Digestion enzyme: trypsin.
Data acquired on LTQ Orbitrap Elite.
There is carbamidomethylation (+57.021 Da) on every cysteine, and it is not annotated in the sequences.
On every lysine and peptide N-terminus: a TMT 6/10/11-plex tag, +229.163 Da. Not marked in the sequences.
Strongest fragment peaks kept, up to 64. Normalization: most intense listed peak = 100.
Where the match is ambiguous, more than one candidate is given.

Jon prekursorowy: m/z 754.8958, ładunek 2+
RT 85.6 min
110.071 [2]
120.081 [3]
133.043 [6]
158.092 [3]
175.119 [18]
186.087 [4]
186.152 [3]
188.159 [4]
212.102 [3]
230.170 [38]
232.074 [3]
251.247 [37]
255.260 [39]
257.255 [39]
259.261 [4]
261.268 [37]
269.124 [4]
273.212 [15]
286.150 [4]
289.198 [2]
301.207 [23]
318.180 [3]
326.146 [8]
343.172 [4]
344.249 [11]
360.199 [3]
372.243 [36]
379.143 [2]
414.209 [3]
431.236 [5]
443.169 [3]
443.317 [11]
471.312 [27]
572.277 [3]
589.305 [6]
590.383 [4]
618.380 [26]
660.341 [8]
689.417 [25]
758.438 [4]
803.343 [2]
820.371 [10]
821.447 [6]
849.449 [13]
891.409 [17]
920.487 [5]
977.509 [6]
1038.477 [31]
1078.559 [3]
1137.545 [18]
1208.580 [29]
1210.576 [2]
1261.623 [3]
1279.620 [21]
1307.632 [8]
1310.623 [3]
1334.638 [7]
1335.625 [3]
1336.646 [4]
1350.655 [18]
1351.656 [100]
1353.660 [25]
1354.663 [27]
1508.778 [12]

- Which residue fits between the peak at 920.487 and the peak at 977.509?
  Difference 57.022, in line with glycine (G) (residue mass 57.021).

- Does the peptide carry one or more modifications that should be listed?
  None.

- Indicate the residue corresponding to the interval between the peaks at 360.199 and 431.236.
  Observed 71.037, residue mass 71.037, matched to alanine (A).

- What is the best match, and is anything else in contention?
  AAVFACAGTAGQR, probability 99%

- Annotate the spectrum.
  imm(F) at 120.081, imm(C(cam)) at 133.043, y1-17 at 158.092, y1 at 175.119, int(GQ) at 186.087, intact tag at 230.170, int(AC) at 232.074, a1 at 273.212, y2-17 at 286.150, b1 at 301.207, int(AVF) at 318.180, y3-17 at 343.172, a2 at 344.249, y3 at 360.199, b2 at 372.243, int(FAC) at 379.143, y4-17 at 414.209, y4 at 431.236, a3 at 443.317, b3 at 471.312, y6-17 at 572.277, y6 at 589.305, a4 at 590.383, b4 at 618.380, y7 at 660.341, b5 at 689.417, y8-17 at 803.343, y8 at 820.371, b6 at 849.449, y9 at 891.409, b7 at 920.487, b8 at 977.509, y10 at 1038.477, b9 at 1078.559, y11 at 1137.545, y12 at 1208.580, prec at 1508.778

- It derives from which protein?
  aldehyde dehydrogenase (NAD(+)) (MGAL_10B063889, A0A8B6H615), residues 345 to 357 (shared; other genes: 1).

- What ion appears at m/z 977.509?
  The ion b8 accounts for m/z 977.509: the first 8 residues (AAVFACAG), charge 1+.

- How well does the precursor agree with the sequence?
  Calculated m/z: 754.8957; error: +0.1 ppm.

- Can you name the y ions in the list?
  y1, y3, y4, y6, y7, y8, y9, y10, y11 and y12.